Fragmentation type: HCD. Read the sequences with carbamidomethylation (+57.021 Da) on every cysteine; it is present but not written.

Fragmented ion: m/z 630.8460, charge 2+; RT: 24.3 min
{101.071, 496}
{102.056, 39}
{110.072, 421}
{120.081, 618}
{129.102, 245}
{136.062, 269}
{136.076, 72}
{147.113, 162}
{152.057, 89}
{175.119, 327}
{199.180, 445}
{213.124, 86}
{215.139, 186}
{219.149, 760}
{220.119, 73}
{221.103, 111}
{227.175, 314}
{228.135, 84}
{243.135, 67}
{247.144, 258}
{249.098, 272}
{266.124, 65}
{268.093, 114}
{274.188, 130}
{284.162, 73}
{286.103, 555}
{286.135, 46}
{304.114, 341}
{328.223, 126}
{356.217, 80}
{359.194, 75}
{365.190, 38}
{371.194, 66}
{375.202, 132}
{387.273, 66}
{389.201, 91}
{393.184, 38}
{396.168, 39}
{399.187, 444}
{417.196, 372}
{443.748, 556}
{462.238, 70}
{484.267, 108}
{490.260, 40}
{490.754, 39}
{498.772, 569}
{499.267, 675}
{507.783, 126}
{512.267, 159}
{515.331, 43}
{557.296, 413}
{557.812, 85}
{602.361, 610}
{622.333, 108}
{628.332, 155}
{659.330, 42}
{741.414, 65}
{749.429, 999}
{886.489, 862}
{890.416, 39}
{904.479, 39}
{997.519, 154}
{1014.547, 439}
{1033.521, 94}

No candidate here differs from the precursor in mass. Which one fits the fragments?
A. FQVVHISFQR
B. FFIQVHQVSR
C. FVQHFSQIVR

C
Matched b and y ions per candidate: 4 for A, 1 for B and 12 for C.

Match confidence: 99%
Fragment annotation: 101.071 imm. Q; 110.072 imm. H; 120.081 imm. F; 175.119 y1; 219.149 a2; 228.135 internal-VQ; 247.144 b2; 266.124 internal-QH; 274.188 y2; 375.202 b3; 387.273 y3; 443.748 y7^2; 498.772 y8-18^2; 499.267 y8-17^2; 515.331 y4; 602.361 y5; 622.333 precursor-17^2; 659.330 b5; 749.429 y6; 886.489 y7; 997.519 y8-17; 1014.547 y8